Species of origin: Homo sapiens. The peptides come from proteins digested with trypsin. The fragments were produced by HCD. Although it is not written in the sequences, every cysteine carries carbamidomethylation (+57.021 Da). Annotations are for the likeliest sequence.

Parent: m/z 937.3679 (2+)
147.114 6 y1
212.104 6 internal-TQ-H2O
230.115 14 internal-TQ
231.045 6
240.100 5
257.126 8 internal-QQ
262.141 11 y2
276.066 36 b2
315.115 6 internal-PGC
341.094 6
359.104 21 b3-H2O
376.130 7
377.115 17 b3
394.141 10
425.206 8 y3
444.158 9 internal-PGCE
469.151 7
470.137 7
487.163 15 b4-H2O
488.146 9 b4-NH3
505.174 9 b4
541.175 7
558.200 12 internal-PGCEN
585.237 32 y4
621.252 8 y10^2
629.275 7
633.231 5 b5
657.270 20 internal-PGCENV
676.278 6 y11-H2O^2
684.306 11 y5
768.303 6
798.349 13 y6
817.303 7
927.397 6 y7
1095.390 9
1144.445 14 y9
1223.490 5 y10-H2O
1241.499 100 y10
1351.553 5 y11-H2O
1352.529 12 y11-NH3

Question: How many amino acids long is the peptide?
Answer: Number of residues: 15.

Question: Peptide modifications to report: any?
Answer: Yes, it is modified: deamidation on N2.

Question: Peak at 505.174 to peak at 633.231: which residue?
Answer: Subtraction gives 128.057, which matches the residue mass of glutamine (Q) (128.059).

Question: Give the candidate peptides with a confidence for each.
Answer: CN(deam)TQQPGCENVCYDK - 0.99

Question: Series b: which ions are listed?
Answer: b2, b3, b4 and b5.